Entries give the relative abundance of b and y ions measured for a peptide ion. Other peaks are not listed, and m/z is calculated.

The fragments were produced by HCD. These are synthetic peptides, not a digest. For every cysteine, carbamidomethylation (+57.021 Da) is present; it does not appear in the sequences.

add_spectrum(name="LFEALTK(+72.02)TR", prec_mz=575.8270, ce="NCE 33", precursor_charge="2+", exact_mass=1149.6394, ions=[(1037.563, 19, "y8"), (890.494, 100, "y7"), (761.452, 64, "y6"), (690.414, 39, "y5"), (577.330, 43, "y4"), (476.283, 16, "y3"), (461.239, 7, "b4"), (390.202, 11, "b3"), (345.711, 2, "y5 2+"), (276.167, 9, "y2"), (261.160, 38, "b2"), (175.119, 15, "y1")])

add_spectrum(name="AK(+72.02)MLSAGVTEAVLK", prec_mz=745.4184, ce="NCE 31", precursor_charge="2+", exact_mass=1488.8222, ions=[(1218.676, 21, "y12"), (1131.571, 1, "b11"), (1087.636, 19, "y11"), (1060.534, 1, "b10"), (974.552, 27, "y10"), (887.520, 11, "y9"), (830.444, 1, "b8"), (816.483, 19, "y8"), (759.461, 1, "y7"), (731.376, 2, "b7"), (709.900, 1, "y13 2+"), (674.354, 2, "b6"), (660.393, 6, "y6"), (609.842, 1, "y12 2+"), (603.317, 1, "b5"), (559.345, 3, "y5"), (530.771, 1, "b10 2+"), (516.285, 4, "b4"), (444.263, 1, "y9 2+"), (430.302, 5, "y4"), (403.201, 34, "b3"), (359.265, 3, "y3"), (272.160, 100, "b2"), (260.197, 7, "y2"), (147.113, 7, "y1")])

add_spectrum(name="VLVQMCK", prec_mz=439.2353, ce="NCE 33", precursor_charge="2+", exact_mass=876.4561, ions=[(778.395, 31, "y6"), (665.311, 91, "y5"), (566.242, 40, "y4"), (438.184, 72, "y3"), (333.159, 2, "y5 2+"), (312.228, 2, "b3"), (307.143, 78, "y2"), (213.160, 100, "b2"), (147.113, 18, "y1")])

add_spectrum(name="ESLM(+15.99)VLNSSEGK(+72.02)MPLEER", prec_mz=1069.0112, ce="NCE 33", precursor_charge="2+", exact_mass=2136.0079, ions=[(1561.753, 72, "y13"), (1448.669, 81, "y12"), (1334.626, 43, "y11"), (1031.519, 27, "y8"), (774.381, 37, "y6"), (643.341, 100, "y5"), (330.166, 35, "b3"), (175.119, 73, "y1")])

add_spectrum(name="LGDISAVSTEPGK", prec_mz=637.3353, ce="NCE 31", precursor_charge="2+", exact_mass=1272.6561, ions=[(1160.579, 7, "y12"), (1103.558, 3, "y11"), (988.531, 10, "y10"), (875.447, 52, "y9"), (844.441, 2, "b9"), (788.415, 24, "y8"), (743.393, 4, "b8"), (717.378, 23, "y7"), (656.361, 8, "b7"), (618.309, 30, "y6"), (557.293, 9, "b6"), (531.277, 3, "y5"), (486.256, 3, "b5"), (438.227, 3, "y9 2+"), (430.230, 2, "y4"), (399.224, 9, "b4"), (359.193, 22, "y7 2+"), (301.187, 100, "y3"), (286.140, 89, "b3"), (204.134, 12, "y2"), (171.113, 22, "b2"), (147.113, 22, "y1")])

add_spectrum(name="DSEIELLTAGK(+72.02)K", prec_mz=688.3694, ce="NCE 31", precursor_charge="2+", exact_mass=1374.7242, ions=[(1044.630, 17, "y9"), (1029.510, 1, "b10"), (931.546, 71, "y8"), (901.451, 3, "b8"), (802.503, 65, "y7"), (800.404, 4, "b7"), (687.320, 20, "b6"), (576.335, 100, "y5"), (574.235, 6, "b5"), (475.287, 30, "y4"), (466.277, 12, "y8 2+"), (445.193, 35, "b4"), (404.250, 63, "y3"), (347.229, 39, "y2"), (332.109, 80, "b3"), (203.066, 39, "b2"), (147.113, 58, "y1")])

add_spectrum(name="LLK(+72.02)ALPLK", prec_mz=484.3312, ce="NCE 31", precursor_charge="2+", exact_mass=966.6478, ions=[(854.571, 24, "y7"), (821.549, 1, "b7"), (741.487, 100, "y6"), (708.465, 3, "b6"), (611.413, 7, "b5"), (541.371, 42, "y5"), (498.329, 11, "b4"), (470.334, 18, "y4"), (427.789, 26, "y7 2+"), (427.292, 19, "b3"), (371.247, 16, "y6 2+"), (357.250, 83, "y3"), (354.736, 1, "b6 2+"), (260.197, 6, "y2"), (227.175, 26, "b2"), (147.113, 32, "y1")])

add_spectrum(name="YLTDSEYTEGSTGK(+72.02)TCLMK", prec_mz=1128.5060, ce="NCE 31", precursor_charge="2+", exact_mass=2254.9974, ions=[(1705.744, 2, "b15"), (1347.559, 3, "b12"), (1246.511, 3, "b11"), (1159.479, 3, "b10"), (1154.554, 33, "y10"), (1102.458, 3, "b9"), (1046.974, 1, "y18 2+"), (973.415, 4, "b8"), (909.453, 6, "y7"), (872.367, 18, "b7"), (852.432, 1, "y6"), (709.304, 27, "b6"), (580.261, 8, "b5"), (577.781, 3, "y10 2+"), (493.229, 29, "b4"), (391.237, 12, "y3"), (378.202, 41, "b3"), (278.153, 49, "y2"), (277.155, 100, "b2"), (147.113, 33, "y1")])

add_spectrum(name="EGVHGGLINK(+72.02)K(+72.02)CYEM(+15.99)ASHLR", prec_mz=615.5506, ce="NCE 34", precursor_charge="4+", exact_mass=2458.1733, ions=[(1077.569, 50, "b10"), (1022.472, 36, "y8"), (877.453, 31, "b9"), (859.409, 46, "y7"), (848.893, 13, "y12 2+"), (763.410, 47, "b8"), (730.366, 42, "y6"), (650.326, 100, "b7"), (639.346, 3, "b11 2+"), (583.331, 57, "y5"), (539.288, 9, "b10 2+"), (537.242, 31, "b6"), (528.250, 3, "y11 3+"), (512.294, 52, "y4"), (511.740, 25, "y8 2+"), (480.220, 6, "b5"), (430.208, 8, "y7 2+"), (425.262, 33, "y3"), (423.199, 20, "b4"), (365.687, 12, "y6 2+"), (292.169, 3, "y5 2+"), (288.203, 28, "y2"), (213.135, 2, "y3 2+"), (187.071, 4, "b2"), (175.119, 47, "y1")])